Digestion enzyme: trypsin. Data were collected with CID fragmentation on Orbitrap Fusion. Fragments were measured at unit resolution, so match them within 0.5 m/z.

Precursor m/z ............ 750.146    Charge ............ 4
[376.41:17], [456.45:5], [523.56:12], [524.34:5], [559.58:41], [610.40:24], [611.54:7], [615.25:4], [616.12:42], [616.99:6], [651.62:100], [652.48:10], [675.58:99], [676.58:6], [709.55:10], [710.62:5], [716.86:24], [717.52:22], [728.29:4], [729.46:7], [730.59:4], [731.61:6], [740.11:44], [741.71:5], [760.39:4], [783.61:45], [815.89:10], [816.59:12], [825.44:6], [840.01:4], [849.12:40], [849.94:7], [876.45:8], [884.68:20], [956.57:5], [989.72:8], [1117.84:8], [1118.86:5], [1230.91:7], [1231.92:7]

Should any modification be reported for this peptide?
Yes: a TMT 6/10/11-plex tag on the N-terminus, oxidation on M24 and a TMT 6/10/11-plex tag on K25.

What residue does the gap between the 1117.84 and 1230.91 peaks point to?
The two peaks differ by 113.07; this matches leucine or isoleucine (L/I), residue mass 113.08.

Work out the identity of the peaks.
376.41 is y1+ +K(+229.16) | 523.56 is y2+ +M(+15.99) | 610.40 is y3+ +S | 709.55 is y4+ +V | 675.58 is y11++ | 740.11 is y12++ +E | 783.61 is y13++ +S | 849.12 is y14++ +M | 884.68 is y15++ +A | 456.45 is b2+ +(+229.16)-LI | 729.46 is b5+ +SGE | 989.72 is b7+ +FI | 1117.84 is b9+ +GA | 559.58 is b9++ | 1230.91 is b10+ +L | 616.12 is b10++ | 651.62 is b11++ +A | 716.86 is b12++ +M | 840.01 is y14-H2O++ | 611.54 is y3+ iso1 | 710.62 is y4+ iso1 | 730.59 is b5+ iso1 | 1118.86 is b9+ iso1 | 1231.92 is b10+ iso1

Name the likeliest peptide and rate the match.
(+229.16)-LISGEFIGALAMSEPNAGSDVVSM(+15.99)K(+229.16) (99%)

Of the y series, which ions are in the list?
y1, y2, y3, y4, y11, y12, y13, y14 and y15.

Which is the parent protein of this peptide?
Isovaleryl-CoA dehydrogenase, mitochondrial (Ivd, Q9JHI5), residues 154 to 178.